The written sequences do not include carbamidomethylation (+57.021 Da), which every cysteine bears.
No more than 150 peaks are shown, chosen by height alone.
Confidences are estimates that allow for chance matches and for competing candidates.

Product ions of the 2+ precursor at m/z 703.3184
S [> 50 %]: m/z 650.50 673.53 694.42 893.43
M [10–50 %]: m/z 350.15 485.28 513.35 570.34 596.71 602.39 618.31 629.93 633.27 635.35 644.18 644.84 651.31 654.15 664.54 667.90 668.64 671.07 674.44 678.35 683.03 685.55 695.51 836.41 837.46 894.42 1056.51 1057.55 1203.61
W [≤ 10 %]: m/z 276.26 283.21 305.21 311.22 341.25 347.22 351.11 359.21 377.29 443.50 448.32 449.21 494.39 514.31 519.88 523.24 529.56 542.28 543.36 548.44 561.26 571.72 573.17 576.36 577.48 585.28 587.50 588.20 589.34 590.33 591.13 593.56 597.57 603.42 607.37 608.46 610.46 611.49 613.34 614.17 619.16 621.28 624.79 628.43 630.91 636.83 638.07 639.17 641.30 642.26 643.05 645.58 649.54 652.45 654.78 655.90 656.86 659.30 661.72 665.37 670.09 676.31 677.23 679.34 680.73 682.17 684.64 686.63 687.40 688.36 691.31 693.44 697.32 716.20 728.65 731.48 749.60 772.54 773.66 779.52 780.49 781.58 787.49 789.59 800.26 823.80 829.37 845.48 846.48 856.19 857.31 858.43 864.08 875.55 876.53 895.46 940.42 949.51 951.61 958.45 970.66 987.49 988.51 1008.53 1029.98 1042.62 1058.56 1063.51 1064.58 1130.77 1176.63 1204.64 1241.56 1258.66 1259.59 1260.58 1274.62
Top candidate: MAFYGGTTEATEK, probability 99%
Modified residues: none
Calculated mass: 1404.6231 Da
Share of listed intensity explained: 35%
Backbone bonds with an ion: 10 of 12
Neutral mass: 1404.622 Da
Stretches of unproven order: G6-T7, E12-K13
Peaks accounted for:
ion	m/z
y_2	276.26
y_3	377.29
y_4	448.32
y_6	678.35
y_8	836.41
y_9	893.43
y_10	1056.51
y_11	1203.61
y_11^2	602.39
y_12	1274.62
b_3	350.15
b_4	513.35
b_5	570.34
b_8	829.37
b_9	958.45
y_3-H2O	359.21
b_9-H2O	940.42
b_12-H2O	1241.56
a_4	485.28
a_5	542.28
precursor-H2O^2	694.42
b_3 isotope	351.11
y_4 isotope	449.21
b_4 isotope	514.31
y_6 isotope	679.34
y_8 isotope	837.46
y_9 isotope	894.42
y_10 isotope	1057.55
y_11 isotope	1204.64

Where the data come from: Species sampled: Eubacterium limosum. The sample: strain: ATCC 8486; material: cells; medium: defined medium with 50 mM proline betaine; treatment: growth substrate proline betaine. Protease: trypsin. The instrument used was Orbitrap Fusion. The fragment scans are low resolution (about ±0.5 m/z).